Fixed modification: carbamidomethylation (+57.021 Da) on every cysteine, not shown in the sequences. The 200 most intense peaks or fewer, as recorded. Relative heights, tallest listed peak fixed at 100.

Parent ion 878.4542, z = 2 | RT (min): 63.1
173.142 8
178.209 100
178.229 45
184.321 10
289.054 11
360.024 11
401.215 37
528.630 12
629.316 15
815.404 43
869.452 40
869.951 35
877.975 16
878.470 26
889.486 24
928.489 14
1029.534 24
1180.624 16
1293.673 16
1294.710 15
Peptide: QELNK[GG]TIWEVPER [fairly high]
Mods: a diglycine remnant of ubiquitin on K5
Elemental formula: C77H122N22O25
Precursor error: -0.7 ppm
Backbone bonds with an ion: 4 of 12
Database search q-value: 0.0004
Species: Homo sapiens
Ions assigned: 401.215 [y3], 815.404 [y6], 928.489 [y7], 1029.534 [y8], 869.452 [precursor-H2O^2], 869.951 [precursor-H2O^2+i]

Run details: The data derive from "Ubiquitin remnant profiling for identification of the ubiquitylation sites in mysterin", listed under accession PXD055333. This sample is of Homo sapiens origin. Recorded for this sample: strain: HEK293T; material: cells; genotype: mysterin RING finger mutant (H4014N) overexpression; extract: K-ε-GG ubiquitin remnant peptide enrichment. The digesting enzyme was trypsin. Spectra were recorded on Orbitrap Fusion Lumos using HCD fragmentation.